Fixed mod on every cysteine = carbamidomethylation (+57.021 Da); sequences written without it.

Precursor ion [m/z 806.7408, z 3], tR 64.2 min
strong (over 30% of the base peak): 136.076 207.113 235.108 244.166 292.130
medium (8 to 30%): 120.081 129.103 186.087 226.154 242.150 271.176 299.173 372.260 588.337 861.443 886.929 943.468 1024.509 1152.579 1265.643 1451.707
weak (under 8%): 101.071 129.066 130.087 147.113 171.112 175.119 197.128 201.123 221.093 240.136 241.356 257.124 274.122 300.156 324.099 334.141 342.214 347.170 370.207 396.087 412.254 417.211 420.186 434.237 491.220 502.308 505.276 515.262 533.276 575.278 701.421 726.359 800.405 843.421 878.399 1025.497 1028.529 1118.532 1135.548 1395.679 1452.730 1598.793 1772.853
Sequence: AYGAGLLSSFGELQYCLSEKPK (very high)
Calculated mass: 2417.1937 Da | Protein match: Phenylalanine-4-hydroxylase (PAH, P00439) | Protein positions: 342-363 | Organism: Homo sapiens
Fragment annotation:
101.071 → Imm-Q
120.081 → Imm-F
129.066 → int(GA)
129.103 → y1-H2O
130.087 → y1-NH3
136.076 → Imm-Y
147.113 → y1
171.112 → int(GL)
186.087 → int(GAG)
201.123 → int(LS)
207.113 → a2
221.093 → int(YG)
226.154 → y2-H2O
235.108 → b2
242.150 → y4-H2O^2
244.166 → y2
274.122 → b3-H2O
292.130 → b3
299.173 → int(GAGL)
300.156 → int(GEL)
324.099 → int(YC)
334.141 → int(FGE)
342.214 → y6-H2O^2
372.260 → y3
420.186 → b5
505.276 → a6
515.262 → b6-H2O
533.276 → b6
588.337 → y5
701.421 → y6
726.359 → y12^2
843.421 → y14^2
861.443 → y7
886.929 → y15^2
943.468 → y16^2
1024.509 → b11
1028.529 → y18^2
1135.548 → b12-H2O
1152.579 → y9
1265.643 → y10
1451.707 → y12
1598.793 → y13
1772.853 → y15

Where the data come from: The analysed material came from Homo sapiens. Conditions of this sample: run type: fraction series; material: kidney cortex biopsy, pooled; fraction: gel slice 13. Protein cleavage by trypsin. For these measurements the instrument was Q Exactive HF.